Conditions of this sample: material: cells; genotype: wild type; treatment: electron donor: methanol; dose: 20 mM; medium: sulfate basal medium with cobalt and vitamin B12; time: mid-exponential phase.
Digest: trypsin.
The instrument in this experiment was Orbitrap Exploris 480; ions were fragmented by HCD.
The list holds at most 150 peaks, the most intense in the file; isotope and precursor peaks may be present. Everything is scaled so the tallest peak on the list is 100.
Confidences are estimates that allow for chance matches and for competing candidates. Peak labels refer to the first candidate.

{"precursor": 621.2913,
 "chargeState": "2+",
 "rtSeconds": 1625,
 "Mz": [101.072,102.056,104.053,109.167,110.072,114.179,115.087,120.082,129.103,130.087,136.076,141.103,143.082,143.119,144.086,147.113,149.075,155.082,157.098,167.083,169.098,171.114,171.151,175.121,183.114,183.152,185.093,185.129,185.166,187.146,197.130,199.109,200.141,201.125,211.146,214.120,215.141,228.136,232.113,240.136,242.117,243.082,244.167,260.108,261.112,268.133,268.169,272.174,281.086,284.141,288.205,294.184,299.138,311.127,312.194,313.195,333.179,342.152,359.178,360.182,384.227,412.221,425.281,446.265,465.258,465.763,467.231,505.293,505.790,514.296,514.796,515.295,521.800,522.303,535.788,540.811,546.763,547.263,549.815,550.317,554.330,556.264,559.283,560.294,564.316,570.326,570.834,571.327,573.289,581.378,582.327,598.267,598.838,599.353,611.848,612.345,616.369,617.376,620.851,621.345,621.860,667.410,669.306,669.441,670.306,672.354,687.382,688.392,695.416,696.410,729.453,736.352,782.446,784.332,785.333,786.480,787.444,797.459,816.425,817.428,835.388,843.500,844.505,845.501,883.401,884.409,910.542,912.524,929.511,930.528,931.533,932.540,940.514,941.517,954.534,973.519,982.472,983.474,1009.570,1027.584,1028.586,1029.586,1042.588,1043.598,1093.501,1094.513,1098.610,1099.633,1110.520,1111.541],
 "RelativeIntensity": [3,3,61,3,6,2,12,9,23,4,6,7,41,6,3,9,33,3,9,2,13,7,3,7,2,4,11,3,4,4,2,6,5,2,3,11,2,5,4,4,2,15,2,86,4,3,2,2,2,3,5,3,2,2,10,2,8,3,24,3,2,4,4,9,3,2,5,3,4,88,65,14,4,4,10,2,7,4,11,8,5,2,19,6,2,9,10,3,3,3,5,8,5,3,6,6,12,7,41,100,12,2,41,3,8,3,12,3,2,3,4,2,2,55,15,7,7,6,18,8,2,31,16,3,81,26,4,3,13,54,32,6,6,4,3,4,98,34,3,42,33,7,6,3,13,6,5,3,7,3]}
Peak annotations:
m/z 311.13: y2 +YE
m/z 467.23: y3 +R
m/z 598.27: y4 +M
m/z 669.31: y5 +A
m/z 784.33: y6 +D
m/z 883.40: y7 +V
m/z 982.47: y8 +V
m/z 1110.52: y9 +Q
m/z 260.11: b2 +MQ
m/z 359.18: b3 +V
m/z 1093.50: y9-NH3
m/z 546.76: y9-H2O^2
m/z 243.08: b2-NH3
m/z 342.15: b3-NH3
m/z 232.11: a2
m/z 200.14: int. QV-CO
m/z 228.14: int. QV
m/z 101.07: imm. Q
m/z 102.06: imm. E
m/z 104.05: imm. M
m/z 136.08: imm. Y
m/z 261.11: b2 M+1
m/z 360.18: b3 M+1
m/z 547.26: y9-H2O^2 M+1
m/z 670.31: y5 M+1
m/z 785.33: y6 M+1
m/z 884.41: y7 M+1
m/z 983.47: y8 M+1
m/z 1094.51: y9-NH3 M+1
Likeliest peptide: MQVVDAMRYE 0.99
Modified residues: none; Elemental formula: C52H84N14O17S2; Precursor error: +8.1 ppm; Share of listed intensity explained: 35%; Measured neutral mass: 1240.568 Da; Residues the ladder does not order: Y9-E10
Probably co-isolated: AAAPSGGLGLLGEK (2+), giving b2 143.08, y1 147.11, b3 214.12, y3 333.18, y4 446.27, y6 616.37, y7 729.45, y8 786.48, y9 843.50, y10 930.53, y11 1027.58